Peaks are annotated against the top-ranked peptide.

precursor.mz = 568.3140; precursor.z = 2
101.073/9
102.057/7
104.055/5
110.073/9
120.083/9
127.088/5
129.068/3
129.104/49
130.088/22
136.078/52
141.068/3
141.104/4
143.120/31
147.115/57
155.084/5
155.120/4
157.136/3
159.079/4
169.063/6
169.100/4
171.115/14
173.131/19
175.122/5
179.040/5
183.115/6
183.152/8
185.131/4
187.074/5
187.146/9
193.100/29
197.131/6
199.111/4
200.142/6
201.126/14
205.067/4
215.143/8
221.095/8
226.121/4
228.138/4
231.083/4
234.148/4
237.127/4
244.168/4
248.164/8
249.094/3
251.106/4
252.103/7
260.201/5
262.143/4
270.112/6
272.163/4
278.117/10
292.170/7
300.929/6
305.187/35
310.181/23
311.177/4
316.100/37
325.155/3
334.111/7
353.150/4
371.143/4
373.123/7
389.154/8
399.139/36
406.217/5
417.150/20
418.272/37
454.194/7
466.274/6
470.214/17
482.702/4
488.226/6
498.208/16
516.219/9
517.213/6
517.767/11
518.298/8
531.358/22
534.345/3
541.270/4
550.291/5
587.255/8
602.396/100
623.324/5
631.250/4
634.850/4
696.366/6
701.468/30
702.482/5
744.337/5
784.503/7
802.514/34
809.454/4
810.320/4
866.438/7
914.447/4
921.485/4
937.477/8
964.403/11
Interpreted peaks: a1 = 102.057 | imm M = 104.055 | y1-H2O = 129.104 | y1-NH3 = 130.088 | internal-VA-CO = 143.120 | y1 = 147.115 | internal-AI-CO = 157.136 | a2 = 159.079 | b2-H2O = 169.063 | internal-VA = 171.115 | internal-TV-CO = 173.131 | internal-TV-H2O = 183.115 | internal-AI = 185.131 | b2 = 187.074 | internal-TV = 201.126 | internal-GM[+15.9949] = 205.067 | internal-M[+15.9949]T-H2O = 231.083 | y2 = 248.164 | internal-M[+15.9949]T = 249.094 | b3-CH4SO = 270.112 | internal-TVA = 272.163 | y3 = 305.187 | b3-H2O = 316.100 | b3 = 334.111 | b4-H2O = 417.150 | y4 = 418.272 | y9-H2O++ = 466.274 | b5-H2O = 516.219 | y5 = 531.358 | b6-CH4SO = 541.270 | b6-H2O = 587.255 | y6 = 602.396 | y7 = 701.468 | y8-H2O = 784.503 | y8 = 802.514
Peptide call: EGM[+15.9949]TVAILGTK
Reliability: very strong, 99%
Mods: oxidation on M3 | Molecular formula: C48H86N12O17S | Mass error: +15.8 ppm | Intensity explained: 56% | Bonds covered: 9 of 10 | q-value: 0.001 | Precursor neutral mass: 1134.613 Da | Residues whose order the peaks leave open: E1-G2

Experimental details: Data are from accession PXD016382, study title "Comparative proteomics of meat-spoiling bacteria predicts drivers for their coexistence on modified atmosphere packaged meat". Recorded for this sample: material: bacterial cells; medium: meat simulation medium; time: exponential growth phase. Protein digestion was performed with trypsin. These are HCD spectra acquired on Q Exactive HF-X.